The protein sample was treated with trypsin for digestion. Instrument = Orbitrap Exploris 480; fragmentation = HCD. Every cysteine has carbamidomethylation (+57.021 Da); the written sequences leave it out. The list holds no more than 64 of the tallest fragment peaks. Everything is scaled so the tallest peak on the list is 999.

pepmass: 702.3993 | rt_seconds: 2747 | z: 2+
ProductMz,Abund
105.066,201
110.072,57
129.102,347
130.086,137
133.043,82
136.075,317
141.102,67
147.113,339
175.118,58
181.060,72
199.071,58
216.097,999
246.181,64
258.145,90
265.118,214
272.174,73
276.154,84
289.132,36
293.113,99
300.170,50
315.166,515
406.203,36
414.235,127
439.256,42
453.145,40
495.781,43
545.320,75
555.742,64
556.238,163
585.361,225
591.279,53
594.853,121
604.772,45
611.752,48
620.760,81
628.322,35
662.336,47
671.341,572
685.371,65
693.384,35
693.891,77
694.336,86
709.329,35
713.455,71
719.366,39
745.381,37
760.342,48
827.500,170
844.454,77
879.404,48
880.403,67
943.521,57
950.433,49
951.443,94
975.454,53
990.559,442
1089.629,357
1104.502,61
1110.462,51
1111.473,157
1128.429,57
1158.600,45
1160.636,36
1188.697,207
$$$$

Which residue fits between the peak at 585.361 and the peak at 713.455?
They sit 128.094 apart, and that matches lysine (K) (residue mass 128.095).

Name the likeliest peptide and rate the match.
1. SQVVYNKPELVK | 0.99

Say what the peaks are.
147.11 = y1 | 246.18 = y2 | 585.36 = y5 | 713.46 = y6 | 827.50 = y7 | 990.56 = y8 | 495.78 = y8++ | 1089.63 = y9 | 545.32 = y9++ | 1188.70 = y10 | 594.85 = y10++ | 216.10 = b2 | 315.17 = b3 | 414.24 = b4 | 129.10 = y1-H2O | 130.09 = y1-NH3 | 199.07 = b2-NH3 | 693.89 = precursor-NH3++ | 439.26 = PELV internal | 136.08 = imm(Y)

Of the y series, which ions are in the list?
y1, y2, y5, y6, y7, y8, y9 and y10.

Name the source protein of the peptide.
6-phosphogluconate dehydrogenase, decarboxylating (gndA, A0A6N2RPL0, Bacteroides intestinalis), residues 321 to 332 (other genes whose proteins hold it: 2).